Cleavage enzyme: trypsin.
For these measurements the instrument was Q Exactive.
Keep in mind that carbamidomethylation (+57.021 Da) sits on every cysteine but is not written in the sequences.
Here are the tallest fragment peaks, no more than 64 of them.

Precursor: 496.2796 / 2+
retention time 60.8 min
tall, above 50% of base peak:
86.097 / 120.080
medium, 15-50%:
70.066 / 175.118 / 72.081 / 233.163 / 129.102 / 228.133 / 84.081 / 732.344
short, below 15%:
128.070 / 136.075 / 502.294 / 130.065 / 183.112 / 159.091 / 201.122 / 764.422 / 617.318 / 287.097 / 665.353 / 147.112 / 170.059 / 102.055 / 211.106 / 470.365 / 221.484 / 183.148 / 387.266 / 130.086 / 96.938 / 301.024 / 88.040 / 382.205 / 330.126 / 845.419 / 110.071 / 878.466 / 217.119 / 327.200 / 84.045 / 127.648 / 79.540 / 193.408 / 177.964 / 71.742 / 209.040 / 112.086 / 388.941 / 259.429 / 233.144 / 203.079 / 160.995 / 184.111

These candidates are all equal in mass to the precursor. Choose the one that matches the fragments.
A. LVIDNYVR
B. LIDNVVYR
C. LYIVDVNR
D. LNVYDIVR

Result: D, LNVYDIVR. How many b and y ions does each candidate match? 2 for A, 2 for B, 2 for C and 8 for D.

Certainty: confident
Explained peaks:
  72.081 imm V
  86.097 imm L/I
  88.040 imm D
  112.086 imm R-NH3
  136.075 imm Y
  175.118 y1
  211.106 b2-NH3
  228.133 b2
  327.200 b3
  387.266 y3
  502.294 y4
  665.353 y5
  764.422 y6
  878.466 y7